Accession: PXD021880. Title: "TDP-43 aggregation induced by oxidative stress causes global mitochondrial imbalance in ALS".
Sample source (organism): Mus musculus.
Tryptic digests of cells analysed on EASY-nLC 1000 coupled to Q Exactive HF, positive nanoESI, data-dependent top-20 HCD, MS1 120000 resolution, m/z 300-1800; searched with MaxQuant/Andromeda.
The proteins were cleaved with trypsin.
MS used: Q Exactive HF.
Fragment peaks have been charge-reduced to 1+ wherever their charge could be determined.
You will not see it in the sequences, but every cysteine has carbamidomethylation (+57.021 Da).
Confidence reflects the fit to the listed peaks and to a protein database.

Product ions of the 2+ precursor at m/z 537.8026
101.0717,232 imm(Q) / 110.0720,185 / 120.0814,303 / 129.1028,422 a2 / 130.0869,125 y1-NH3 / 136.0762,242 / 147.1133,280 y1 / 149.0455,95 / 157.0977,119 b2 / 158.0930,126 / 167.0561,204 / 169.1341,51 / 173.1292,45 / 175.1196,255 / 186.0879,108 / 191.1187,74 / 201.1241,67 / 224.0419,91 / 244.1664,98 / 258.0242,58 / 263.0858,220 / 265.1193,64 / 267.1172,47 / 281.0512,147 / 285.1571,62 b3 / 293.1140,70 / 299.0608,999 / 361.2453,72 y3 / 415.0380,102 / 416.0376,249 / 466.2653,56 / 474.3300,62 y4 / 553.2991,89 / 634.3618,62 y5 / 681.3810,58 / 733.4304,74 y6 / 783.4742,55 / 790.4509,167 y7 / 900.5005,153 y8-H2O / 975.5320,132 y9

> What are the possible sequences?
VGQGVCLTLK
Estimated confidence: 99%

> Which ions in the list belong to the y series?
y1, y3, y4, y5, y6, y7 and y9.

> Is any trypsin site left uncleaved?
None present.

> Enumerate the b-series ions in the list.
b2 and b3.

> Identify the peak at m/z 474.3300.
m/z 474.3300 is y4: the last 4 residues (LTLK), charge 1+.